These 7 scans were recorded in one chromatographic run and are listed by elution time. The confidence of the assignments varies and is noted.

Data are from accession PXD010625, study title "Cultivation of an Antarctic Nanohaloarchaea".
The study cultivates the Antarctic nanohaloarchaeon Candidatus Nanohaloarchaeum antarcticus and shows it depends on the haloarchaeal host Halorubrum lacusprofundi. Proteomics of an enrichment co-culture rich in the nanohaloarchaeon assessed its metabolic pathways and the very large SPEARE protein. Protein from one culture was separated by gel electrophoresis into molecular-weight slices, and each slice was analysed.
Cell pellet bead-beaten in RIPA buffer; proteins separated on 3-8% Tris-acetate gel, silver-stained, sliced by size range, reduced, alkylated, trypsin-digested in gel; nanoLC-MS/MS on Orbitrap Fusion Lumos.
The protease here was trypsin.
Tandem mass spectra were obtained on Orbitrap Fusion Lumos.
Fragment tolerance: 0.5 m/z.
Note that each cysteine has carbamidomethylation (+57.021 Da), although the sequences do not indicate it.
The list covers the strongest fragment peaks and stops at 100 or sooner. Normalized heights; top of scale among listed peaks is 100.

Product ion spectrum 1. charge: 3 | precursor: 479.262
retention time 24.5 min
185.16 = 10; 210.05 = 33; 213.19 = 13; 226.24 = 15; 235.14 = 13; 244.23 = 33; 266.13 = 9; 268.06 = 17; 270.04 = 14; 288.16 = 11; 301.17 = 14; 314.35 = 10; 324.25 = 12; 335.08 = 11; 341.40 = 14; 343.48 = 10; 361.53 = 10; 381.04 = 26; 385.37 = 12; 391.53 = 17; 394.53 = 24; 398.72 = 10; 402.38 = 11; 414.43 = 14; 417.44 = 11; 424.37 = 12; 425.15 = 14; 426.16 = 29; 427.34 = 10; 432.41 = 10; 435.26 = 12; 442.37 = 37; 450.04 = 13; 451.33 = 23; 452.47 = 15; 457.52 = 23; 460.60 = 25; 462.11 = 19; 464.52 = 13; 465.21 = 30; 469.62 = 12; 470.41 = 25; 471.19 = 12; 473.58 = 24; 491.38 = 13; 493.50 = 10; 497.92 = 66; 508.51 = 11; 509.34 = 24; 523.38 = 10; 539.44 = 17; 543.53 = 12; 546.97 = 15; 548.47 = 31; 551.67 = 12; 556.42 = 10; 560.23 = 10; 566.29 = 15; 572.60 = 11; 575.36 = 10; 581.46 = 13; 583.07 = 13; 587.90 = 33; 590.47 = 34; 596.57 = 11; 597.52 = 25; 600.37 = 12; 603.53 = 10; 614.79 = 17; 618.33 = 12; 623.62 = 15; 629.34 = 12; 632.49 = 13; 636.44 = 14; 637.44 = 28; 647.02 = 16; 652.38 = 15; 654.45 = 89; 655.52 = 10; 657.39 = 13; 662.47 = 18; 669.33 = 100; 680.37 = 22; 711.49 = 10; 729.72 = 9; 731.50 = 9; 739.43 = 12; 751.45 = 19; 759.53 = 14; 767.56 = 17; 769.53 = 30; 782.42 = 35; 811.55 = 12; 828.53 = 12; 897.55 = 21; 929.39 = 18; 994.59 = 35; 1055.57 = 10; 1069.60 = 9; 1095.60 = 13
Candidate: unassigned
Observed mass: 1434.764 Da

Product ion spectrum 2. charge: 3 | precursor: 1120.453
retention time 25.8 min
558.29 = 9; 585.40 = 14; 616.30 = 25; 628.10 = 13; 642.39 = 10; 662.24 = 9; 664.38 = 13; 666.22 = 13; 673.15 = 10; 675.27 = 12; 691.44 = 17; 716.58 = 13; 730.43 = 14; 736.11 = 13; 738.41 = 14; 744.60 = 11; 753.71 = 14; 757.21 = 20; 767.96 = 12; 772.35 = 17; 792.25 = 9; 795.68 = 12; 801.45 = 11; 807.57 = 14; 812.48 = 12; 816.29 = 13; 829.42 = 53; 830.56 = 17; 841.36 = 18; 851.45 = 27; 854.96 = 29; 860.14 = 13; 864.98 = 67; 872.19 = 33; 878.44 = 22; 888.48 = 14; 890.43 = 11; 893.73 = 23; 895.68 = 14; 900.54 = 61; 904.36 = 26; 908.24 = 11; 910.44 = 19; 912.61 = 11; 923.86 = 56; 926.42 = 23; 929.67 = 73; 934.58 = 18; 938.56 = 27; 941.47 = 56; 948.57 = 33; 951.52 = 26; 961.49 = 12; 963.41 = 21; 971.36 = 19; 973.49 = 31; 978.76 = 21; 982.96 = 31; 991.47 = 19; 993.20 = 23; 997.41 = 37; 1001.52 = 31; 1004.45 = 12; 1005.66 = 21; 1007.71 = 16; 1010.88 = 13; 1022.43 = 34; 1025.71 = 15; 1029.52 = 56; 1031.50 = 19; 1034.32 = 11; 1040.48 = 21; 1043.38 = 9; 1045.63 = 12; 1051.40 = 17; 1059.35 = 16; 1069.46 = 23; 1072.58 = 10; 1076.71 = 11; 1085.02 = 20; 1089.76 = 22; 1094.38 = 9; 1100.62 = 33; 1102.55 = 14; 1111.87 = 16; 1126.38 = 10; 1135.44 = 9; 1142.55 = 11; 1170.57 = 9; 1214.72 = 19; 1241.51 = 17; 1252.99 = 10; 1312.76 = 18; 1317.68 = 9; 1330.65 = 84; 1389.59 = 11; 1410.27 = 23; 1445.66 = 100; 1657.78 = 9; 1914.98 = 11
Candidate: RTDAGDGGVAEADDDPDAADDPGGAEKVDEDAGDA (prob. 0.85)
Modified residues: none
Cleavages seen: 6 of 34
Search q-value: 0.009
Observed mass: 3358.337 Da
Residues whose order the peaks leave open: R1-D6, V9-E11, D13-D17, A19-A35
Annotated peaks: 616.30 = b6 | 730.43 = b8 | 801.45 = a9 | 829.42 = b9 or b17^2 | 864.98 = b18^2 | 900.54 = b19^2 or b10 | 1001.52 = a11 | 1029.52 = b11 | 1031.50 = y10-17 | 1072.58 = a12 | 1100.62 = b12 | 1102.55 = y11-17 | 1330.65 = y14 or b14 | 1445.66 = y15 or b15 | 1657.78 = b17

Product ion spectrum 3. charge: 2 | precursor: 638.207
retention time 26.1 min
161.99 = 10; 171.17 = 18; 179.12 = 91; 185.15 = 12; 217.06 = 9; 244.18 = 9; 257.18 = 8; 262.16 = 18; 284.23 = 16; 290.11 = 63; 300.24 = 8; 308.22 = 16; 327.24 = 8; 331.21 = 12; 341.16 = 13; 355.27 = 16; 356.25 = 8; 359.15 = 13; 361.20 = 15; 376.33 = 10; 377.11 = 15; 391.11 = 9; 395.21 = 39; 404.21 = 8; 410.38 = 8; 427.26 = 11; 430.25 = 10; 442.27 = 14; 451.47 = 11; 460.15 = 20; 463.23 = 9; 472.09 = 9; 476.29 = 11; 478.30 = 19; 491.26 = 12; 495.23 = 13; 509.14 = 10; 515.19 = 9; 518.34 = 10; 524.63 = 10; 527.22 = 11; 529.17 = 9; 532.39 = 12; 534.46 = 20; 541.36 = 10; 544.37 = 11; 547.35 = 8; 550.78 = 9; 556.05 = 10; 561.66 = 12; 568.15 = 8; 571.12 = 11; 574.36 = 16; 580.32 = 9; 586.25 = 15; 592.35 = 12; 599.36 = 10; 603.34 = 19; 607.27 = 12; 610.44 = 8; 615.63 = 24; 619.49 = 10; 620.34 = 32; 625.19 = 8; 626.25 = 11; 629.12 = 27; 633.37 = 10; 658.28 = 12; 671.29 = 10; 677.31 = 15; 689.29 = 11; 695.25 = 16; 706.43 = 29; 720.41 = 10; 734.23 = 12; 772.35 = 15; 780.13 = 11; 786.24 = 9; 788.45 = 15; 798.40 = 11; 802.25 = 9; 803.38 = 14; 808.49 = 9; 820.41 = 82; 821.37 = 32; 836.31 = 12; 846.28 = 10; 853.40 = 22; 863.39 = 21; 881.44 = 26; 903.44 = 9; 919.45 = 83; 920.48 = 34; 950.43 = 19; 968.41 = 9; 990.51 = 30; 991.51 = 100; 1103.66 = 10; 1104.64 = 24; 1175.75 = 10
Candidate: TCESCGWSEC (prob. 0.95)
Modified residues: only the fixed ones
Cleavages seen: 7 of 9
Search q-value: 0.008
Observed mass: 1274.399 Da
Residues whose order the peaks leave open: T1-C2, C5-G6
Annotated peaks: 179.12 = y1 | 244.18 = b2-18 | 262.16 = b2 | 290.11 = y2-18 | 308.22 = y2 | 391.11 = b3 | 395.21 = y3 | 460.15 = b4-18 | 478.30 = b4 | 677.31 = b6-18 | 695.25 = b6 | 798.40 = y6 | 863.39 = b7-18 | 881.44 = b7 | 950.43 = b8-18 | 968.41 = b8

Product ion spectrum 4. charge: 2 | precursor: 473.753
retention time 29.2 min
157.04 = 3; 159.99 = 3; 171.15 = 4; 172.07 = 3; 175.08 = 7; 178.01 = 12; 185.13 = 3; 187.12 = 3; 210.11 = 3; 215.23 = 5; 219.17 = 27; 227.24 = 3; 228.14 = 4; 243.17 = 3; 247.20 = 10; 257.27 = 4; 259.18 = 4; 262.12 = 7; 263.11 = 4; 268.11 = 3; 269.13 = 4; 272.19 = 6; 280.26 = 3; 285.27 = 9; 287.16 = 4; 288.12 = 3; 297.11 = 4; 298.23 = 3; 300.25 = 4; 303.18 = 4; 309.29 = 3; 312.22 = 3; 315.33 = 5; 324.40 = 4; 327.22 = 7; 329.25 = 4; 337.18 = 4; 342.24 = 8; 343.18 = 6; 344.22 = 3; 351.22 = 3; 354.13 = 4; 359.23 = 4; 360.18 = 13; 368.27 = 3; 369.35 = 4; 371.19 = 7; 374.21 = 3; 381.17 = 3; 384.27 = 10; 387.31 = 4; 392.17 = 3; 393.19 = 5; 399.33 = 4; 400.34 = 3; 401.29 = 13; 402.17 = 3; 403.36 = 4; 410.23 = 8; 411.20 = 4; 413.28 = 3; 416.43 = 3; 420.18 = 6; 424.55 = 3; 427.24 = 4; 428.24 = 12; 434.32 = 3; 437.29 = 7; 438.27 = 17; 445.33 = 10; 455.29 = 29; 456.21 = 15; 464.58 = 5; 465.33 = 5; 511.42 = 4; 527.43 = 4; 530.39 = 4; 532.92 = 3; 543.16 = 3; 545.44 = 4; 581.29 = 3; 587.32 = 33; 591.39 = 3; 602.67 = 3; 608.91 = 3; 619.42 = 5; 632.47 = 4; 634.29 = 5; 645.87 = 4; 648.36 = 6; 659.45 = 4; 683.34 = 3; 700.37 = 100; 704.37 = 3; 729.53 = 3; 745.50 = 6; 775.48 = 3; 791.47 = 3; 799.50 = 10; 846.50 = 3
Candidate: FVLGEPER (prob. 0.95)
Modified residues: none
Cleavages seen: 6 of 7
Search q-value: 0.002
Observed mass: 945.491 Da
Residues whose order the peaks leave open: P6-E7
Annotated peaks: 175.08 = y1 | 219.17 = a2 | 247.20 = b2 | 285.27 = y5-18^2 | 287.16 = y2-17 | 342.24 = b3-18 | 360.18 = b3 | 384.27 = y3-17 | 401.29 = y3 | 402.17 = y3+i | 530.39 = y4 | 587.32 = y5 | 683.34 = y6-17 | 700.37 = y6 | 799.50 = y7

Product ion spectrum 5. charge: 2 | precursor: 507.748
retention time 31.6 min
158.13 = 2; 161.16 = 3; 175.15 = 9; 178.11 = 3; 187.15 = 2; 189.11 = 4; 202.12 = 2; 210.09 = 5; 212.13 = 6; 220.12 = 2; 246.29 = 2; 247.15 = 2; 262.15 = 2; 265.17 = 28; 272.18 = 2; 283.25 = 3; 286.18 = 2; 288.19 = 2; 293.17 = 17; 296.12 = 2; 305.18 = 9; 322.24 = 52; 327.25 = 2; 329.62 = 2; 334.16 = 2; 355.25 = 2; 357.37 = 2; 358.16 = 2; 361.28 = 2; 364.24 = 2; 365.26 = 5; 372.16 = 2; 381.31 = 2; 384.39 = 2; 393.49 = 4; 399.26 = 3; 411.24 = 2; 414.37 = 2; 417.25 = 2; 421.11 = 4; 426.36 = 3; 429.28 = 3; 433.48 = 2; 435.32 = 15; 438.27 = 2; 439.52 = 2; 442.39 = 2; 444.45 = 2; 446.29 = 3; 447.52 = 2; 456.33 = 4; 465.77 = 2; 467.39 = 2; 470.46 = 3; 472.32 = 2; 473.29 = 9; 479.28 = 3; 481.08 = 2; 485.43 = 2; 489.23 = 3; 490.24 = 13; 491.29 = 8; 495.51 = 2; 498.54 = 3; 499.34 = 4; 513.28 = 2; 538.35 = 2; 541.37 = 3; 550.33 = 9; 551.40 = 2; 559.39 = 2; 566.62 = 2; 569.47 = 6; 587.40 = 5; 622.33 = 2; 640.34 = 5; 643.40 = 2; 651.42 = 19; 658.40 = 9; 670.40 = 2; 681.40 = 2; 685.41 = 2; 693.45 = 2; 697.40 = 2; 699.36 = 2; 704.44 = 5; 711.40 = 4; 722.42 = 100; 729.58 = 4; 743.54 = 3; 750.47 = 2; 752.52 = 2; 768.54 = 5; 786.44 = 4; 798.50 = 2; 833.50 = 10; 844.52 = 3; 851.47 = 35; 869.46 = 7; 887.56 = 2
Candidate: YEATDFLR (prob. 0.98)
Modified residues: none
Cleavages seen: 7 of 7
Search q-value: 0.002
Observed mass: 1013.481 Da
Residues whose order the peaks leave open: none
Annotated peaks: 175.15 = y1 | 265.17 = a2 | 288.19 = y2 | 293.17 = b2 | 364.24 = b3 | 435.32 = y3 | 550.33 = y4 | 551.40 = y4+i | 651.42 = y5 | 704.44 = y6-18 | 722.42 = y6 | 833.50 = y7-18 | 851.47 = y7

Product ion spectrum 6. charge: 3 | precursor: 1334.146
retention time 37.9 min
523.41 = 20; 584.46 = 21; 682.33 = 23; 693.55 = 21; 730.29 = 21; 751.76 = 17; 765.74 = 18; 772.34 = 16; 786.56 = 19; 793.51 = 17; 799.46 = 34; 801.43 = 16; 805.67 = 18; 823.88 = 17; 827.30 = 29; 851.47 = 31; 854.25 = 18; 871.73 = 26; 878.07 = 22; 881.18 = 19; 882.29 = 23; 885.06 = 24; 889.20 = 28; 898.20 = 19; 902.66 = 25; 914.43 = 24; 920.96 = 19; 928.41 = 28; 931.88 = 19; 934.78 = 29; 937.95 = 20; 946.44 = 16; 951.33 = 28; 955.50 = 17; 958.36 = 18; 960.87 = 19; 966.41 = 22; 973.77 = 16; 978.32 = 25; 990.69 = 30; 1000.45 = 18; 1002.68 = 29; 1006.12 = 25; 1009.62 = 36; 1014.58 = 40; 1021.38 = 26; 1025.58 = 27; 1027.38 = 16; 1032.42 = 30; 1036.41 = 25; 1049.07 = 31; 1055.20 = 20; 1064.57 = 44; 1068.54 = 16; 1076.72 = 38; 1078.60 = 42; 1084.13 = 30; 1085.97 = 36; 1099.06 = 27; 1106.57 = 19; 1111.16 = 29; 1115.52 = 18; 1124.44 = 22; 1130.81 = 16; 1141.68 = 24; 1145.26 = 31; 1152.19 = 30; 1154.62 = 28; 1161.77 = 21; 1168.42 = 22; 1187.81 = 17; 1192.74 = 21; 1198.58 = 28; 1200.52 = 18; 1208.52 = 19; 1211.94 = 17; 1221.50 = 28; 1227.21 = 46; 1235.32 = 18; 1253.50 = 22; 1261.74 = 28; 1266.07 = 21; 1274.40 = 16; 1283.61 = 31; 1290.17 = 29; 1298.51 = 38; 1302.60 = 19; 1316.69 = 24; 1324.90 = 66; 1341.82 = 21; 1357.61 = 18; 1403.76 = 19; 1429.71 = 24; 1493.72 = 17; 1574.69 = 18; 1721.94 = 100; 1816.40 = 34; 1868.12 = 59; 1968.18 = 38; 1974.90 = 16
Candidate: no reliable match
Observed mass: 3999.416 Da

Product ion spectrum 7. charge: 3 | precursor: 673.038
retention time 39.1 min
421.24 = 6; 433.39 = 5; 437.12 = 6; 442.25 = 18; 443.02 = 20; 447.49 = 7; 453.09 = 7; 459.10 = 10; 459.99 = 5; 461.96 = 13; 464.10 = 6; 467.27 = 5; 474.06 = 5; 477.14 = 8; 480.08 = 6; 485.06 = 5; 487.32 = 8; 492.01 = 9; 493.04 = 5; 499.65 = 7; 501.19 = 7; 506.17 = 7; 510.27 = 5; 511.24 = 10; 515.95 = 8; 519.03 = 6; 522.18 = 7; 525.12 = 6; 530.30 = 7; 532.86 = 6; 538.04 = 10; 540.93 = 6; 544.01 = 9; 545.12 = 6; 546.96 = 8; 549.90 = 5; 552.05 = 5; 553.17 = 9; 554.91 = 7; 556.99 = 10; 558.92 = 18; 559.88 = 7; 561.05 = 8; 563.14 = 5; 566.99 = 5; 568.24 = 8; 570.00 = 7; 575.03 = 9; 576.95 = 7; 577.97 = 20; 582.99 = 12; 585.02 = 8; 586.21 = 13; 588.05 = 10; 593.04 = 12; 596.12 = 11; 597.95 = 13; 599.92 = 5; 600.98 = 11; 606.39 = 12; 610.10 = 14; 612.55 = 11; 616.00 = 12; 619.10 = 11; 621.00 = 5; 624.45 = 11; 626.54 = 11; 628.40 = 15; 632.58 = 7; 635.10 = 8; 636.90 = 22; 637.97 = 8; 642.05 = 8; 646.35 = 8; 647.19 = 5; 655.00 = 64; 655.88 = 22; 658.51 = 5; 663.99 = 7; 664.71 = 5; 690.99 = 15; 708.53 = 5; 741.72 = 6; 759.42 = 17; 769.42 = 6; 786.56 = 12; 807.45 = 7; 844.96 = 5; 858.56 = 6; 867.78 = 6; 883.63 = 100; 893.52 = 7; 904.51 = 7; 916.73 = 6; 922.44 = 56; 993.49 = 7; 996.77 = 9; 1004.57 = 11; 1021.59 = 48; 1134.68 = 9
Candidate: TIHDEYYVIPISVNLLK (prob. 0.95)
Modified residues: none
Cleavages seen: 7 of 16
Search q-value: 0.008
Observed mass: 2016.092 Da
Residues whose order the peaks leave open: T1-D4, E5-Y6, I11-V13, N14-K17
Annotated peaks: 442.25 = y8^2 | 461.96 = b7^2 | 467.27 = b4 | 487.32 = y4 | 511.24 = b8^2 | 558.92 = b9-18^2 | 759.42 = b6 | 786.56 = y7 | 883.63 = y8 | 922.44 = b7 | 996.77 = y9 | 1021.59 = b8 | 1134.68 = b9